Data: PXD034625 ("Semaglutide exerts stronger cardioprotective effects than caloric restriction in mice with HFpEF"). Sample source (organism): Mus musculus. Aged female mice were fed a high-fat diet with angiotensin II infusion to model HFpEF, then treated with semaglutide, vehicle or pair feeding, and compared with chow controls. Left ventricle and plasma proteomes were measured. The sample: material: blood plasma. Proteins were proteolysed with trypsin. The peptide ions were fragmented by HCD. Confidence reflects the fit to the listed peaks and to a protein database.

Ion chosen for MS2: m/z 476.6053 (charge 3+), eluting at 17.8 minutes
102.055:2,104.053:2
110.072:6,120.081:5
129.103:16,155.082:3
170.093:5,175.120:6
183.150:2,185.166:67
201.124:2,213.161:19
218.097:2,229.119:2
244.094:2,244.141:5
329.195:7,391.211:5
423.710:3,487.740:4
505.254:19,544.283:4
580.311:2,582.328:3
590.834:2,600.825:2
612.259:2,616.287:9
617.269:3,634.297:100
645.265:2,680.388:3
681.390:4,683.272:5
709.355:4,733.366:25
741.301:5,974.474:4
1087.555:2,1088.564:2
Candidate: KVILGAHEEYIR (90%)
Modifications: none
Chemical formula: C65H106N18O18
Precursor error: +0.6 ppm
Explained intensity: 11%
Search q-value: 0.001
Source protein: Plasminogen (Plg, P20918)
Residues: 636-647
Measured neutral mass: 1426.794 Da
Termini: one end was not made by the enzyme
Order taken from the database: K1-V2, G5-A6, E9-I11
Ion assignments: 175.12 y1, 580.31 y4, 709.36 y5, 423.71 y6++, 974.47 y8, 487.74 y8++, 1087.56 y9, 544.28 y9++, 600.83 y10++, 102.06 immonium E, 110.07 immonium H, 1088.56 y9 M+1